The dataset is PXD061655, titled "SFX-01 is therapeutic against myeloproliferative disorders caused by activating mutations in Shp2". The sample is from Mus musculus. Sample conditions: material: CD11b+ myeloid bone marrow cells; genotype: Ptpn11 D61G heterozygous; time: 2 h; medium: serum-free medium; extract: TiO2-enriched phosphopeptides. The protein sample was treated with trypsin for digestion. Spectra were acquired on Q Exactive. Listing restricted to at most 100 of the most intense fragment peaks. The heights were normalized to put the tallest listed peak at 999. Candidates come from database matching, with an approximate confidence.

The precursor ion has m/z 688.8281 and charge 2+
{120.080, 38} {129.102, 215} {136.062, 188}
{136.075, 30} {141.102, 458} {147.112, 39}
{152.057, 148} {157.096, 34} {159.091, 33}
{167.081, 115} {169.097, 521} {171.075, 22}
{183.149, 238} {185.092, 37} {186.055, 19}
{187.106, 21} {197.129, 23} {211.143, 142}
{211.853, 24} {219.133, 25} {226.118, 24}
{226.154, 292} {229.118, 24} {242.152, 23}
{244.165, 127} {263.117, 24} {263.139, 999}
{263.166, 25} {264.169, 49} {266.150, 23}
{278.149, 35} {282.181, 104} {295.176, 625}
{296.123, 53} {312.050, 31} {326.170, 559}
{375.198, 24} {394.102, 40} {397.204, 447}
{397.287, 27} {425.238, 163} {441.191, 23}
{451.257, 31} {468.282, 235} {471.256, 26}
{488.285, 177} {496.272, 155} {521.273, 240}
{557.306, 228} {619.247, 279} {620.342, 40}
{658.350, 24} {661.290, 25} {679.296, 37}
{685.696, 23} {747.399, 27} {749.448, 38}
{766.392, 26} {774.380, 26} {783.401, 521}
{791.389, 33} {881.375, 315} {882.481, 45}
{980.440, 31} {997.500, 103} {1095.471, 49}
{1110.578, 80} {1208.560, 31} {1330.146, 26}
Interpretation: APLDVPES[+79.9663]PKPF
ID confidence: 99%
Formula: C61H94N13O21P
Calculated mass: 1375.6425 Da
Matched intensity: 72%
Backbone bonds with an ion: 6 of 11
Protein: Trafficking protein particle complex subunit 12 (Trappc12, Q8K2L8)
Location: 331-342
Species: Mus musculus
Precursor neutral mass: 1375.642 Da
Peptide ends: one end was not made by the enzyme
Peaks accounted for:
  120.080 F immonium
  141.102 a2
  169.097 b2
  183.149 internal-PL-CO
  197.129 internal-VP
  211.143 internal-PL
  226.154 internal-PK
  229.118 internal-LD
  263.139 y2
  264.169 b3-H2O
  282.181 b3
  326.170 internal-PLD
  394.102 internal-PES[+79.9663]
  397.204 b4
  425.238 internal-PLDV
  441.191 y7++
  468.282 a5
  471.256 y4-NH3
  488.285 y4
  496.272 b5
  557.306 y5-H3PO4
  619.247 internal-PES[+79.9663]PK
  783.401 y7-H3PO4
  791.389 b8-H3PO4
  881.375 y7
  882.481 y8-H3PO4
  980.440 y8
  997.500 y9-H3PO4
  1095.471 y9
  1110.578 y10-H3PO4
  1208.560 y10